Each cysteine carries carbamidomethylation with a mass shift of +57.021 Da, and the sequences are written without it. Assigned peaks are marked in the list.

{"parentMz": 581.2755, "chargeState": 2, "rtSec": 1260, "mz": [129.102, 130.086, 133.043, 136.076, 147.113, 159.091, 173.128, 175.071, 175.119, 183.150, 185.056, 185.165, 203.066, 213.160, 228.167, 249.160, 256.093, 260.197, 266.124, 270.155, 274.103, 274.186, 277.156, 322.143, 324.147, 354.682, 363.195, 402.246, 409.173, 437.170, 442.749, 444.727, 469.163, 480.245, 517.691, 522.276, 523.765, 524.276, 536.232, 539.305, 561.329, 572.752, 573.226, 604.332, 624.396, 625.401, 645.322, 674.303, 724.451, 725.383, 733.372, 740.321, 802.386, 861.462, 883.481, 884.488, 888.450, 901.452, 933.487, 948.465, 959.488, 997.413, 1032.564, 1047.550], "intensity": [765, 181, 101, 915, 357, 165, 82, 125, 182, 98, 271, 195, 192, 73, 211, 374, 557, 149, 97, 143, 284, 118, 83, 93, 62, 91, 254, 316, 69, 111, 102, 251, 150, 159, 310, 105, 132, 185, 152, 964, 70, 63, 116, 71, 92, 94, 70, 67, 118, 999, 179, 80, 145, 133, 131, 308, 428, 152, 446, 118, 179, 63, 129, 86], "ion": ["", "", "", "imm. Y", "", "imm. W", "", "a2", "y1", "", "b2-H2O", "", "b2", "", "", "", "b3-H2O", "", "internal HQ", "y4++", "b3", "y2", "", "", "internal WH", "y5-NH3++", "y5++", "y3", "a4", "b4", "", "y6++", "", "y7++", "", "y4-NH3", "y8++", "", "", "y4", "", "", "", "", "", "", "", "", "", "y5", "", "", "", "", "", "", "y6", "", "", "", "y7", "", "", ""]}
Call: DSAYWHQVR (0.99)
Modified residues: none; Monoisotopic mass: 1160.5363 Da; Precursor mass error: +0.1 ppm; Intensity explained: 53%; Bonds covered: 8 of 8; Protein: Phospholipase B-like (PLBD2, F6X085); Protein's organism: Equus caballus; Neutral mass: 1160.536 Da; Residues whose order the peaks leave open: none

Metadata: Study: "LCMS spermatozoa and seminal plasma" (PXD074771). The analysed material came from Equus caballus. Sample conditions: material: seminal plasma. The protease used was trypsin. These are HCD spectra acquired on Q Exactive HF.